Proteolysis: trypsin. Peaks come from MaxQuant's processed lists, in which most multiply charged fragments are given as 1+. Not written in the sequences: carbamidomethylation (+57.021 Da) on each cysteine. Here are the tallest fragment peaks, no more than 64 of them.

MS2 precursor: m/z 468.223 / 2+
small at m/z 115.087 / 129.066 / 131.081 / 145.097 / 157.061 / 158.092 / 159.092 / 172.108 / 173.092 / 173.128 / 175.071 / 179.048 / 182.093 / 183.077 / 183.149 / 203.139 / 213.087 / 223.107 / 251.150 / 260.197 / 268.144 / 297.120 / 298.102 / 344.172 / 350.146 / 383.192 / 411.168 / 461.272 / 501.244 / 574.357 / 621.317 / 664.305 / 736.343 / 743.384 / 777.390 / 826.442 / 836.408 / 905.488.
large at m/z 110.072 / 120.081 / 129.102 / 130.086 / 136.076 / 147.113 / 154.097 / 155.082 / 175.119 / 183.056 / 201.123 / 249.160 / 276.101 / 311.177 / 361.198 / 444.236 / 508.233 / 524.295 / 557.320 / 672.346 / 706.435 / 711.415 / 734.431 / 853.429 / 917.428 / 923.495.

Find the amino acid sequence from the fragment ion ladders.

The precursor appears at m/z 468.223 with charge 2+; its neutral mass is 934.431 Da.

y ions read from the C-terminal end; the starting point is water plus a proton (19.018):
y1 175.119: +156.101 = R
y2 361.198: +186.079 = W
y3 508.233: +147.035 = M(+15.99)
y4 621.317: +113.084 = L/I
y5 736.343: +115.026 = D
Between the last y ion and the whole peptide (MH+): 199.10 = a gap consistent with A + Q

Combined: [199.10 Da]DLM(ox)WR. These steps give only the mass of each gap. Mass does not tell L from I, so L stands for either.

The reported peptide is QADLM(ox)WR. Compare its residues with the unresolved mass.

The gap of 199.10 is QA, calculated 199.096.
Calculated mass 934.433 Da; observed 934.431 Da.

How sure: almost certain
Identified fragments:
- 175.119: y1
- 361.198: y2
- 508.233: y3
- 621.317: y4
- 736.343: y5
- 158.092: y1-NH3
- 344.172: y2-NH3
- 444.236: y3-CH4SO
- 557.320: y4-CH4SO
- 672.346: y5-CH4SO
- 743.384: y6-CH4SO
- 182.093: b2-H2O
- 183.077: b2-NH3
- 297.120: b3-H2O
- 298.102: b3-NH3
- 172.108: a2
- 159.092: immonium W